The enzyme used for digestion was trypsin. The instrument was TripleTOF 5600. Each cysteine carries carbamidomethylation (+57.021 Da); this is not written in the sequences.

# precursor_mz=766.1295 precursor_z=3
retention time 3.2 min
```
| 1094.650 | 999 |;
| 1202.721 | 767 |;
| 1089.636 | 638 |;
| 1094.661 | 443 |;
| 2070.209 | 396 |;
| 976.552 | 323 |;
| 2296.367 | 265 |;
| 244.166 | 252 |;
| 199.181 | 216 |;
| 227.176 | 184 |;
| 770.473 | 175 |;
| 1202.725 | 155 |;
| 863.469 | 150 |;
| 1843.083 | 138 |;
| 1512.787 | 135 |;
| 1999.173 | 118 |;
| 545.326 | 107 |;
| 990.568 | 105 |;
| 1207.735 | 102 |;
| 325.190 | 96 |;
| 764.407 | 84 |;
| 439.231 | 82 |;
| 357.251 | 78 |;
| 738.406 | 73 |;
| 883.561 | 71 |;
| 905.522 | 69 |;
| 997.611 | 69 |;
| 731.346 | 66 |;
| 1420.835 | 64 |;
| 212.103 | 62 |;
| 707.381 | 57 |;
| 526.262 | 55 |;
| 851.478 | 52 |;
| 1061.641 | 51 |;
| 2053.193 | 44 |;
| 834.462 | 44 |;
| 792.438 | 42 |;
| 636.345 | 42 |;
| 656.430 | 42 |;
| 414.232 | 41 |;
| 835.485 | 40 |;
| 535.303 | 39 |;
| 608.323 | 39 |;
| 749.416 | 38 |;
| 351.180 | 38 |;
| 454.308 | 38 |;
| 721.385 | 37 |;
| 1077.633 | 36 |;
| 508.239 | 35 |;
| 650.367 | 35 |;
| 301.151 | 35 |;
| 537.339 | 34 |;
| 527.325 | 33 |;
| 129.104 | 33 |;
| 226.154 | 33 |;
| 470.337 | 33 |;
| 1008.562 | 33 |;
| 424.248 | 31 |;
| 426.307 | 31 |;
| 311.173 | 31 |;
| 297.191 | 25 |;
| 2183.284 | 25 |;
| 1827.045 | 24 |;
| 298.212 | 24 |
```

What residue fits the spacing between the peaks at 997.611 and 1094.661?
The gap amounts to 97.050; the matching residue is proline (P) at residue mass 97.053.

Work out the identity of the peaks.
{"244.166": "y(2)", "357.251": "y(3)", "470.337": "y(4)", "656.430": "y(6)", "770.473": "y(7)", "883.561": "y(8)", "997.611": "y(9)", "1094.661": "y(10)", "1207.735": "y(11)", "1420.835": "y(14)", "1843.083": "y(18)", "1999.173": "y(20)", "2070.209": "y(21)", "2183.284": "y(22)", "227.176": "b(2)", "298.212": "b(3)", "454.308": "b(5)", "990.568": "b(11)", "1089.636": "b(12)", "545.326": "b(12)²⁺", "1202.725": "b(13)", "1827.045": "b(19)", "2053.193": "b(21)", "226.154": "y(2)-H2O", "1077.633": "y(10)-NH3", "537.339": "b(6)-H2O", "905.522": "b(19)-NH3²⁺", "199.181": "a(2)", "426.307": "a(5)", "1061.641": "a(12)", "2296.367": "precursor", "212.103": "int. PN", "301.151": "int. NSV", "351.180": "int. HGGV", "414.232": "int. INSV", "439.231": "int. PNIN", "526.262": "int. PNINS"}

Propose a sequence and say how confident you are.
  LLAGVTIAHGGVIPNINSVLLPK (very strong)

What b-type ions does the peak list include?
b2, b3, b5, b11, b12, b13, b19 and b21.

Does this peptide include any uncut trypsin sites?
Zero.

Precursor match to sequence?
The calculated m/z comes out at 766.1299, for an error of -0.5 ppm.